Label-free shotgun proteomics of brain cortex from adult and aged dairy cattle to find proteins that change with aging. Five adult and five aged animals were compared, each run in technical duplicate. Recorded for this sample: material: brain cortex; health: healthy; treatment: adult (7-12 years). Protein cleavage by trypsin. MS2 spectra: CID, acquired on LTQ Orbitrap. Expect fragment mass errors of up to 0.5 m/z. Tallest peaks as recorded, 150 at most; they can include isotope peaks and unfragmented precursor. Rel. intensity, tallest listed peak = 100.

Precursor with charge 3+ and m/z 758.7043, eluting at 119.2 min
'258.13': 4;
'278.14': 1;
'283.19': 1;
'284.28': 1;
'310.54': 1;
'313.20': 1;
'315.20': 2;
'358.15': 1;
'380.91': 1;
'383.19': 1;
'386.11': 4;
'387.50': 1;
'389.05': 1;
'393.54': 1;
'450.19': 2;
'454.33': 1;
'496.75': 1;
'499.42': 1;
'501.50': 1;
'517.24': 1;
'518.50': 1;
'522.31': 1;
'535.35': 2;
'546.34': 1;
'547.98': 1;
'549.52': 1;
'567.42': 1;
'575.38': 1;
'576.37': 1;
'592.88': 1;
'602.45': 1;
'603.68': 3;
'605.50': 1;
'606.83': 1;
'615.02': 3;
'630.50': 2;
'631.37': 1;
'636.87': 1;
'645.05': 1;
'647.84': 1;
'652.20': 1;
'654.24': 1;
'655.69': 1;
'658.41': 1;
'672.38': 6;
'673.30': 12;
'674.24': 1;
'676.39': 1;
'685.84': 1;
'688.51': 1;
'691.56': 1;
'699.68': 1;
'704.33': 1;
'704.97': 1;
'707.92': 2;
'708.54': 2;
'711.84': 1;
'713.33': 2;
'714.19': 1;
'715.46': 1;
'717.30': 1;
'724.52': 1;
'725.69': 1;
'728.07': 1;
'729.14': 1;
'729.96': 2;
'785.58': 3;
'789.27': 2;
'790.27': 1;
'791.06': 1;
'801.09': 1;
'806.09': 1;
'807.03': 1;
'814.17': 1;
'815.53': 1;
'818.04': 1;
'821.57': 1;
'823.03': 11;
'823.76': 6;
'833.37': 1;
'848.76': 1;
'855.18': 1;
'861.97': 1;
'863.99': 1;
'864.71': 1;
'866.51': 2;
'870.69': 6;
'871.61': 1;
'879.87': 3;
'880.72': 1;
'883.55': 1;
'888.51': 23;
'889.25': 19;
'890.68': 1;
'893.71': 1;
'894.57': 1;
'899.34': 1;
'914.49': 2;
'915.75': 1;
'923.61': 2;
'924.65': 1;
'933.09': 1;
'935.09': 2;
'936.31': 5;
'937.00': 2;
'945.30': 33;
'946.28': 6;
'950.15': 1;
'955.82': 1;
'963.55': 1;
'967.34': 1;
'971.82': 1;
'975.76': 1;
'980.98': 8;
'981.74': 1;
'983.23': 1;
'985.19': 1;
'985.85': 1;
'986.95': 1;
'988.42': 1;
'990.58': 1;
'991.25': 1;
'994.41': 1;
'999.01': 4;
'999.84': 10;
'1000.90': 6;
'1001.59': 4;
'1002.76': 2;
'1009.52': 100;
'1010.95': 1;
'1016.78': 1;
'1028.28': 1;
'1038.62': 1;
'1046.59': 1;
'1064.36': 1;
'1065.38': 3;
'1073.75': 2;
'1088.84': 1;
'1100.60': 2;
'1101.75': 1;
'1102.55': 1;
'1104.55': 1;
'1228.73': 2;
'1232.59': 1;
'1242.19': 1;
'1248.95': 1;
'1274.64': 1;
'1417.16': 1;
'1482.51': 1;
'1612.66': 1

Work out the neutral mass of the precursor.
Applying (m/z − 1.00728) × 3 yields 2273.091 Da.

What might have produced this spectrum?
AWGAIMTEADKVSELHQEMK
Estimated probability: 99%
Other possibilities: nothing close

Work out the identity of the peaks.
945.30 (y16(2+)) | 888.51 (y15(2+)) | 673.30 (y18(3+)) | 823.03 (y14(2+)) | 870.69 (b16(2+)) | 999.01 (b18(2+)) | 1001.59 (y8) | 386.11 (b4) | 258.13 (b2) | 785.58 (y6) | 615.02 (y10(2+)) | 315.20 (b3) | 1002.76 (y8 13C)